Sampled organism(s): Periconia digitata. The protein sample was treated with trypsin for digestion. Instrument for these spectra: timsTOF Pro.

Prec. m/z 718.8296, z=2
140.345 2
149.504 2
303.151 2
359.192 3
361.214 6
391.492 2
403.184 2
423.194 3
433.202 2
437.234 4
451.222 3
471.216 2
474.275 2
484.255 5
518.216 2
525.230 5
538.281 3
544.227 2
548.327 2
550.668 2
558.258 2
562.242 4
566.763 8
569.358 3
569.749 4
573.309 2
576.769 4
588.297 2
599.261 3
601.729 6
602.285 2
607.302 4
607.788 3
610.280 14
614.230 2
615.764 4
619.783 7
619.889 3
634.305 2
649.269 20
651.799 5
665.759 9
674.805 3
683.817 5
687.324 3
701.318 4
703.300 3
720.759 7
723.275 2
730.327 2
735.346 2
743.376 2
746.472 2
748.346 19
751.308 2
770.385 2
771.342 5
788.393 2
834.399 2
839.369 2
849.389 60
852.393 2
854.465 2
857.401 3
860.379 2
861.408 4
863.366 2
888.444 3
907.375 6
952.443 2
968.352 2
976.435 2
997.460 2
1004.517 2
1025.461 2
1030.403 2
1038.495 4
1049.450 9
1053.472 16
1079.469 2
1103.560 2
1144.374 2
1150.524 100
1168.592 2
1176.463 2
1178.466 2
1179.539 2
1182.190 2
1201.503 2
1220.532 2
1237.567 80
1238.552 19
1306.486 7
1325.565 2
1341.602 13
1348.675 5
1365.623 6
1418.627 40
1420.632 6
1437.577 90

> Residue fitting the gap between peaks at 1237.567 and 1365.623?
Taking the difference yields 128.056, in agreement with glutamine (Q), residue mass 128.059.

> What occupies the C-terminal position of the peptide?
Residue: arginine (R).

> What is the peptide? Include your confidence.
* AQSPGFTVSEEER [99%]

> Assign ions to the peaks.
423.194 (b5-H2O); 433.202 (y3); 544.227 (y4-H2O); 562.242 (y4); 566.763 (y10-H2O²⁺); 610.280 (y11-H2O²⁺); 649.269 (y5); 674.805 (y12-NH3²⁺); 730.327 (y6-H2O); 748.346 (y6); 770.385 (b8-H2O); 788.393 (b8); 849.389 (y7); 857.401 (b9-H2O); 1053.472 (y9); 1150.524 (y10); 1220.532 (y11-NH3); 1237.567 (y11); 1365.623 (y12)